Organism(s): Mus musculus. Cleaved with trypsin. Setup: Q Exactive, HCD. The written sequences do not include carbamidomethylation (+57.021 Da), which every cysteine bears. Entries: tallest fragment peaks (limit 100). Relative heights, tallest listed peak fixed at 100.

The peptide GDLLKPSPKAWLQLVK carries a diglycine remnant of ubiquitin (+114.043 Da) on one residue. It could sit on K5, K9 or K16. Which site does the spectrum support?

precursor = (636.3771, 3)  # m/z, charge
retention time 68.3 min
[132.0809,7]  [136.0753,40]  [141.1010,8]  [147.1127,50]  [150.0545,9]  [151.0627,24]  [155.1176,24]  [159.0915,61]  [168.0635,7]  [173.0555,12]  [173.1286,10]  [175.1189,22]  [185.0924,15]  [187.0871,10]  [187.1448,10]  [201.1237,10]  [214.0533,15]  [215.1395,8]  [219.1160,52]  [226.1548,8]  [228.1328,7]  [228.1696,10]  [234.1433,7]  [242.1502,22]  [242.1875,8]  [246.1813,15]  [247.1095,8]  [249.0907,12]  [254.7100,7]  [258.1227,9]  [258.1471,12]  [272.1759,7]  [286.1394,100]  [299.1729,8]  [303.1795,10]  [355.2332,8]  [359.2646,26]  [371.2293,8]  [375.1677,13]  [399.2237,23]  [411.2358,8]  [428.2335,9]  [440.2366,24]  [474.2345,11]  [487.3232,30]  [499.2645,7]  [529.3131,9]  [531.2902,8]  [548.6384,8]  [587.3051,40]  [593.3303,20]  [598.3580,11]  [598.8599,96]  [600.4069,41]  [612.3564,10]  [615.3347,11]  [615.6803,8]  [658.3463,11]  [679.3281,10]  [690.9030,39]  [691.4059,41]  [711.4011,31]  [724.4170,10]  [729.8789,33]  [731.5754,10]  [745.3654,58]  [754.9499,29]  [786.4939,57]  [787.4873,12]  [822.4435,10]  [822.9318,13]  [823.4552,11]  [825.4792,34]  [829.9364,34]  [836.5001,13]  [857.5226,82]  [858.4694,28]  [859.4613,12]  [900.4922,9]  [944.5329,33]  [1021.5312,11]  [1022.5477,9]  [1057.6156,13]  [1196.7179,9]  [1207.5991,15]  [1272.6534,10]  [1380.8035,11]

The site that agrees with y9^2 at 598.8599, y11^2 at 690.9030 and b7 at 711.4011 is K9 and not K5. Putting the modification on K9 matches y1 at 147.1127, y6 at 786.4939 and y7 at 857.5226; putting it on K16 does not. The modification is on K9: GDLLKPSPK[GG]AWLQLVK.

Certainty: high
Ions assigned:
286.1394	b3
598.8599	y9^2
857.5226	y7
159.0915	immonium W
786.4939	y6
147.1127	y1
691.4059	y11^2 iso1
600.4069	y5
690.9030	y11^2
711.4011	b7
487.3232	y4
754.9499	y12^2
359.2646	y3
399.2237	b4
242.1502	internal-LQ
246.1813	y2
185.0924	internal-PS
258.1471	a3
173.0555	b2
1380.8035	y11
228.1696	y2-18
258.1227	internal-AW
1196.7179	y9
242.1875	internal-LK
226.1548	internal-KP
411.2358	internal-PK[GG]A
371.2293	a4
355.2332	internal-LQL
499.2645	internal-AWLQ
Another precursor seems to contribute: M[Oxidation]VQVVKWYLSAFHAGR (3+, m/z 636.67): y1 175.1189, b2 247.1095, y3 303.1795, b3 375.1677, y4 440.2366, b4 474.2345, y5 587.3051, y10 1207.5991